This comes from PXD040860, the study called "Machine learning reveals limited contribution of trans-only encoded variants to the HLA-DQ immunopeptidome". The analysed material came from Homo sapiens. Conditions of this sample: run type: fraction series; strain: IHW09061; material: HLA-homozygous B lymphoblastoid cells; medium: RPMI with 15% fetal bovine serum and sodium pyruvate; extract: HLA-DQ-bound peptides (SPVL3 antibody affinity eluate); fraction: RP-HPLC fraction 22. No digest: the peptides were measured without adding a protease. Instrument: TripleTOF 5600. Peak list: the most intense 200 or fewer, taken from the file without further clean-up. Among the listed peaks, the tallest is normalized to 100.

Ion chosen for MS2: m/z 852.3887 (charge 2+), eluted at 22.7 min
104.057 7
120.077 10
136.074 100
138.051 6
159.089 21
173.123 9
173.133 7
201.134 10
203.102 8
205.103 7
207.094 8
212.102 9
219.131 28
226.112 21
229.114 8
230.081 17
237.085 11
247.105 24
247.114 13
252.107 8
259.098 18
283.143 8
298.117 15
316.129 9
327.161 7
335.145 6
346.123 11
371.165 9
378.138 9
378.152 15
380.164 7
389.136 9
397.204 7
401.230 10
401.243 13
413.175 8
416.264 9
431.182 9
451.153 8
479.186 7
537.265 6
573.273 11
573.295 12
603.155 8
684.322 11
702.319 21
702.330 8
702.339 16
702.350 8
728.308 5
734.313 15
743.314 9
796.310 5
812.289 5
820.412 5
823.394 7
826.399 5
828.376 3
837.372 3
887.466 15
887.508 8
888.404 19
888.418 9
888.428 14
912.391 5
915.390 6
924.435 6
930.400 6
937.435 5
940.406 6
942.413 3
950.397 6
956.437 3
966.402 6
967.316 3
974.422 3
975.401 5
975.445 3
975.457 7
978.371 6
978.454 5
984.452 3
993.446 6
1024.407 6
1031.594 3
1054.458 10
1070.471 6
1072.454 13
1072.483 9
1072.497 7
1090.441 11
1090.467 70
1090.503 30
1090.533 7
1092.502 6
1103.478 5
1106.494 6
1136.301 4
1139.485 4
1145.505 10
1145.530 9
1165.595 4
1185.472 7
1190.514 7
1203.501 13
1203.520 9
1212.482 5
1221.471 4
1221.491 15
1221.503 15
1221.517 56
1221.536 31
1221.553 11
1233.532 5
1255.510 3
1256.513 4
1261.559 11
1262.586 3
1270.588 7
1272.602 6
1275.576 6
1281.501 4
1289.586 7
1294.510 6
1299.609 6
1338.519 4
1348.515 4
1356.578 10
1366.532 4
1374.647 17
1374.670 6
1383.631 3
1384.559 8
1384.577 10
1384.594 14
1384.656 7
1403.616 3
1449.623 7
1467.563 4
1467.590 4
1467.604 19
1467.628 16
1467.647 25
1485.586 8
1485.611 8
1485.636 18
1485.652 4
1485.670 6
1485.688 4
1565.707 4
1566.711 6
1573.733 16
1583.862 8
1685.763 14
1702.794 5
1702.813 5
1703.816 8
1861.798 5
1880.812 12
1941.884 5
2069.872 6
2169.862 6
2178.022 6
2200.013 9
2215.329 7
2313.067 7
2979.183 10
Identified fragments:
219.131 → y2
573.295 → b5
702.330 → b6
888.404 → b7
975.457 → b8
1090.467 → b9
1221.503 → b10
1384.577 → b11
1485.611 → b12
743.314 → b12++
327.161 → b3-H2O
684.322 → b6-H2O
1072.454 → b9-H2O
1203.501 → b10-H2O
1366.532 → b11-H2O
1467.604 → b12-H2O
734.313 → b12-H2O++
1566.711 → b13-H2O
1356.578 → a11
136.074 → Imm-Y
159.089 → Imm-W
Shortlist: {"KSEVEEWSDMYTVT": "99%"}
Mods: none
Chemical formula: C74H110N16O28S
Precursor mass error: +13.6 ppm
Backbone bonds with an ion: 8 of 13
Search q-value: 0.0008
From protein: Cell adhesion molecule 1 (CADM1, Q9BY67)
Measured neutral mass: 1702.763 Da
Residues whose order the peaks leave open: K1-E5, V13-T14